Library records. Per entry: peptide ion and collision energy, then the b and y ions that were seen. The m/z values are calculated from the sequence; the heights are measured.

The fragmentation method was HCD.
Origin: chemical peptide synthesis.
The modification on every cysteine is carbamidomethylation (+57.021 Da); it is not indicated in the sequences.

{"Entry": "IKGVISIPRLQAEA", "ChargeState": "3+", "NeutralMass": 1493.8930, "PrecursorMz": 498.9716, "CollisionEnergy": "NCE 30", "peak_list": [[784.431, 97, "y7"], [711.476, 22, "b7"], [703.430, 98, "b13++"], [638.909, 100, "b12++"], [603.390, 73, "b11++"], [598.392, 93, "b6"], [511.360, 17, "b5"], [482.819, 7, "b9++"], [398.276, 28, "b4"], [392.719, 7, "y7++"], [299.700, 6, "b6++"], [299.208, 12, "b3"], [242.186, 14, "b2"], [219.098, 5, "y2"]]}

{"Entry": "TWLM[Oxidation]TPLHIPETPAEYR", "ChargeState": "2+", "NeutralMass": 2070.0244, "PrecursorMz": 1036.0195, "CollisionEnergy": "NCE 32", "peak_list": [[1523.785, 6, "y13"], [1422.738, 27, "y12"], [1325.685, 3, "y11"], [1212.601, 13, "y10"], [1109.581, 7, "b9"], [1075.542, 20, "y9"], [996.497, 12, "b8"], [962.458, 100, "y8"], [892.456, 5, "y15++"], [865.405, 2, "y7"], [835.914, 2, "y14++"], [762.396, 2, "y13++"], [736.362, 10, "y6"], [711.872, 6, "y12++"], [649.301, 3, "b5"], [635.315, 11, "y5"], [606.804, 2, "y10++"], [548.254, 4, "b4"], [538.262, 1, "y4"], [401.218, 9, "b3"], [338.182, 15, "y2"], [288.134, 23, "b2"], [175.119, 7, "y1"]]}

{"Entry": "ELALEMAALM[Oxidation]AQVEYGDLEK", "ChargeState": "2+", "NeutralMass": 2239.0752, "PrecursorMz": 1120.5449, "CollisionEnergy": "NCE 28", "peak_list": [[1684.792, 14, "y15"], [1553.752, 51, "y14"], [1482.714, 71, "y13"], [1411.677, 61, "y12"], [1298.593, 97, "y11"], [1151.558, 97, "y10"], [1089.532, 64, "b10"], [1080.521, 55, "y9"], [952.462, 54, "y8"], [942.496, 42, "b9"], [853.394, 81, "y7"], [829.412, 67, "b8"], [758.375, 50, "b7"], [724.351, 78, "y6"], [687.338, 29, "b6"], [561.288, 61, "y5"], [556.298, 37, "b5"], [504.266, 7, "y4"], [427.255, 24, "b4"], [389.239, 12, "y3"], [314.171, 100, "b3"], [276.155, 11, "y2"], [243.134, 42, "b2"], [147.113, 12, "y1"]]}

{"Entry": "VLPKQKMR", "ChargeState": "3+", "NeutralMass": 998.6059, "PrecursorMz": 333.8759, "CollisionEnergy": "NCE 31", "peak_list": [[787.461, 4, "y6"], [690.408, 49, "y5"], [562.313, 91, "y4"], [450.776, 10, "y7++"], [434.254, 22, "y3"], [394.234, 100, "y6++"], [345.708, 31, "y5++"], [306.159, 10, "y2"], [213.160, 9, "b2"], [175.119, 25, "y1"]]}

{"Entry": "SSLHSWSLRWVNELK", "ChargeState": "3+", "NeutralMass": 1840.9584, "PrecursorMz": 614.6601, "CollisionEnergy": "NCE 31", "peak_list": [[1144.647, 3, "y9"], [848.434, 6, "b14++"], [834.454, 19, "y13++"], [791.892, 72, "b13++"], [788.430, 7, "y6"], [777.912, 75, "y12++"], [727.370, 36, "b12++"], [709.383, 100, "y11++"], [670.349, 19, "b11++"], [665.867, 22, "y10++"], [620.815, 9, "b10++"], [602.351, 3, "y5"], [572.827, 7, "y9++"], [527.775, 9, "b9++"], [512.246, 16, "b5"], [503.282, 6, "y4"], [425.214, 24, "b4"], [260.197, 57, "y2"], [175.071, 12, "b2"], [147.113, 55, "y1"]]}

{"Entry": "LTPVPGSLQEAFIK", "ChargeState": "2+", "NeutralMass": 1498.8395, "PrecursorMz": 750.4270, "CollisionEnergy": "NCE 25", "peak_list": [[1285.715, 12, "y12"], [1188.662, 2, "y11"], [1089.594, 79, "y10"], [992.541, 3, "y9"], [693.885, 5, "y13++"], [643.361, 45, "y12++"], [594.835, 2, "y11++"], [545.301, 100, "y10++"], [411.260, 10, "b4"], [312.192, 2, "b3"], [215.139, 7, "b2"], [147.113, 1, "y1"]]}

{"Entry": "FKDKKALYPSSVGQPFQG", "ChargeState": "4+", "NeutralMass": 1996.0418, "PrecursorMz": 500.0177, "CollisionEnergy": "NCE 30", "peak_list": [[994.572, 30, "b8"], [831.509, 14, "b7"], [775.422, 76, "b14++"], [711.393, 35, "b13++"], [682.882, 56, "b12++"], [633.348, 100, "b11++"], [589.832, 28, "b10++"], [546.316, 19, "b9++"], [536.291, 7, "y15+++"], [519.293, 6, "b4"], [517.284, 5, "b14+++"], [497.790, 53, "b8++"], [448.219, 82, "y4"], [391.198, 18, "b3"], [364.546, 15, "b9+++"], [351.166, 12, "y3"], [276.171, 27, "b2"], [204.098, 44, "y2"]]}

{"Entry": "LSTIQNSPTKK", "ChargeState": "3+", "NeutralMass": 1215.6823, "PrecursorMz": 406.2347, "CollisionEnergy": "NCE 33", "peak_list": [[915.526, 29, "y8"], [802.442, 94, "y7"], [674.383, 99, "y6"], [657.357, 28, "b6"], [560.340, 52, "y5"], [552.306, 27, "y10++"], [543.314, 8, "b5"], [508.790, 14, "y9++"], [473.308, 100, "y4"], [458.267, 32, "y8++"], [415.255, 5, "b4"], [401.725, 16, "y7++"], [376.255, 15, "y3"], [302.171, 11, "b3"], [280.674, 4, "y5++"], [275.208, 38, "y2"], [237.158, 8, "y4++"], [201.123, 37, "b2"], [147.113, 47, "y1"]]}

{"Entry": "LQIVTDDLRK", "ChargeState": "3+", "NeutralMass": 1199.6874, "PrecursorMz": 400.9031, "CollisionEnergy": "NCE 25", "peak_list": [[846.468, 24, "y7"], [747.400, 94, "y6"], [646.352, 21, "y5"], [544.309, 23, "y9++"], [531.325, 13, "y4"], [480.280, 100, "y8++"], [454.302, 2, "b4"], [423.738, 48, "y7++"], [416.298, 20, "y3"], [374.203, 38, "y6++"], [355.234, 8, "b3"], [323.680, 2, "y5++"], [303.214, 3, "y2"], [266.166, 9, "y4++"], [242.150, 58, "b2"], [208.653, 8, "y3++"], [147.113, 4, "y1"]]}

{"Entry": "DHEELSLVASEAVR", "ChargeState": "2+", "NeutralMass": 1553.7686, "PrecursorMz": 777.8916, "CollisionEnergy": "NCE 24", "peak_list": [[1380.664, 6, "b13"], [1302.690, 80, "y12"], [1281.596, 4, "b12"], [1210.559, 3, "b11"], [1173.647, 54, "y11"], [1081.516, 4, "b10"], [1044.605, 55, "y10"], [994.484, 17, "b9"], [931.521, 100, "y9"], [923.447, 45, "b8"], [844.489, 41, "y8"], [824.378, 17, "b7"], [731.405, 63, "y7"], [720.378, 45, "y13++"], [711.294, 25, "b6"], [632.336, 63, "y6"], [624.262, 65, "b5"], [561.299, 23, "y5"], [511.178, 58, "b4"], [474.267, 6, "y4"], [382.136, 48, "b3"], [345.224, 9, "y3"], [274.187, 5, "y2"], [253.093, 93, "b2"], [175.119, 9, "y1"]]}

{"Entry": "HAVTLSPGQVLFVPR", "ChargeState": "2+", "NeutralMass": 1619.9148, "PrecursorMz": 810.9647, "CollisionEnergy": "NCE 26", "peak_list": [[1483.863, 9, "y14"], [1412.826, 63, "y13"], [1349.758, 8, "b13"], [1313.758, 57, "y12"], [1212.710, 26, "y11"], [1099.626, 78, "y10"], [1012.594, 100, "y9"], [915.541, 7, "y8"], [631.393, 6, "y5"], [609.336, 42, "b6"], [522.303, 39, "b5"], [518.309, 6, "y4"], [409.219, 19, "b4"], [371.240, 9, "y3"], [308.172, 44, "b3"], [272.172, 21, "y2"], [209.103, 85, "b2"]]}

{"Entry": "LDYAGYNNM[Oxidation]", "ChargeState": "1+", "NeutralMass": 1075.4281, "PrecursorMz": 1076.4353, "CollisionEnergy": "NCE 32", "peak_list": [[848.324, 8, "y7"], [797.346, 10, "b7"], [685.261, 10, "y6"], [683.304, 23, "b6"], [614.224, 14, "y5"], [557.202, 18, "y4"], [520.240, 40, "b5"], [463.219, 14, "b4"], [394.139, 76, "y3"], [392.182, 50, "b3"], [280.096, 100, "y2"], [229.118, 19, "b2"], [166.053, 34, "y1"]]}

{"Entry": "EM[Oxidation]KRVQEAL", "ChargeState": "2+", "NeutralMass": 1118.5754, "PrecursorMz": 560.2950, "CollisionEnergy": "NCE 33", "peak_list": [[988.488, 26, "b8"], [917.451, 34, "b7"], [843.505, 92, "y7"], [788.408, 44, "b6"], [715.410, 48, "y6"], [660.350, 14, "b5"], [561.281, 16, "b4"], [559.309, 2, "y5"], [495.774, 30, "y8++"], [494.748, 86, "b8++"], [460.240, 8, "y4"], [459.229, 36, "b7++"], [422.256, 10, "y7++"], [394.708, 12, "b6++"], [332.182, 12, "y3"], [277.085, 20, "b2"], [203.139, 80, "y2"], [132.102, 100, "y1"]]}